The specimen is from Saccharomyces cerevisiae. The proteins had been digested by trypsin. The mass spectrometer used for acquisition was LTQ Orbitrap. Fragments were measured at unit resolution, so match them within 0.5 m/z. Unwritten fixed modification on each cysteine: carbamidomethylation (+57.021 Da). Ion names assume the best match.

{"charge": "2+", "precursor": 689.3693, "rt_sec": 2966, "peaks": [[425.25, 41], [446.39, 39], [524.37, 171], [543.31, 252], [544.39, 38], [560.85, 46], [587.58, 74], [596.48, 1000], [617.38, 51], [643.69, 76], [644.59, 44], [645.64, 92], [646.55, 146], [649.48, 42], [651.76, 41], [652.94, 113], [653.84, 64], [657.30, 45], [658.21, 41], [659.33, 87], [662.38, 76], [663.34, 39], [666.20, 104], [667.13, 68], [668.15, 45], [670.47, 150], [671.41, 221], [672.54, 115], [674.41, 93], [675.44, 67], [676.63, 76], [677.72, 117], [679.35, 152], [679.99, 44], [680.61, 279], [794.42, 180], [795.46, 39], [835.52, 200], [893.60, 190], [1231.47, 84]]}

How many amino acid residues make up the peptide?
The peptide is 13 residues long.

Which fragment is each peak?
446.39 is y3 +WLK, 543.31 is y4 +P, 794.42 is y6 +NH, 893.60 is y7 +V, 560.85 is y10 2+ +GGL, 596.48 is y11 2+ +A, 835.52 is b9, 1231.47 is b12 +PWL, 662.38 is y5-H2O, 670.47 is a8, 544.39 is y4 iso1, 795.46 is y6 iso1

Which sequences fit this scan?
ADAGGLVNHPWLK
Probability: 99%

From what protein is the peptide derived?
Serine/threonine-protein kinase SKY1 (SKY1, Q03656), residues 695 to 707.

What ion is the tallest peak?
The signal at m/z 596.48 corresponds to y11 2+, namely the last 11 residues (AGGLVNHPWLK), charge 2+.